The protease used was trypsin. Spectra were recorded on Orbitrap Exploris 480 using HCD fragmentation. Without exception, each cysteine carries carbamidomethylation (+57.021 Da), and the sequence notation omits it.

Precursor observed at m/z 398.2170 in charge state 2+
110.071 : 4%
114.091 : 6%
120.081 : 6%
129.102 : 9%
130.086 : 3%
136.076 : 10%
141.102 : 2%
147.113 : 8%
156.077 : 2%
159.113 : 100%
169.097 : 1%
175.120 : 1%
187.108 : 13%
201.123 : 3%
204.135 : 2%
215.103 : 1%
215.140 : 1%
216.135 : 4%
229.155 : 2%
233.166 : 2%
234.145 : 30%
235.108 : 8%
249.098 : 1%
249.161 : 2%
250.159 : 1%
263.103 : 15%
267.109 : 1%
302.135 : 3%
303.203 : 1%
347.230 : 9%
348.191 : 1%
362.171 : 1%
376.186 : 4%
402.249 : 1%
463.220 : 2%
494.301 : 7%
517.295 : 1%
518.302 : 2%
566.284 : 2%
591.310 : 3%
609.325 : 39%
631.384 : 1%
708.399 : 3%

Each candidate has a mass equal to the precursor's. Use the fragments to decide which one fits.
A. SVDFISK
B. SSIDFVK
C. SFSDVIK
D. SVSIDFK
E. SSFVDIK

Answer: A
Matching the b and y ions to the spectrum gives 8 for A, 2 for B, 3 for C, 4 for D and 2 for E.

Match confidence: 0.99
Labelled peaks: F immonium 120.081 | y(1)-H2O 129.102 | y(1)-NH3 130.086 | y(1) 147.113 | a(2) 159.113 | b(2)-H2O 169.097 | b(2) 187.108 | internal IS 201.123 | internal VD 215.103 | y(2)-H2O 216.135 | y(2) 234.145 | internal DF-CO 235.108 | internal DF 263.103 | b(3) 302.135 | y(3) 347.230 | internal FIS 348.191 | internal VDF 362.171 | internal DFI 376.186 | internal DFIS 463.220 | y(4) 494.301 | y(5)-H2O 591.310 | y(5) 609.325 | y(6) 708.399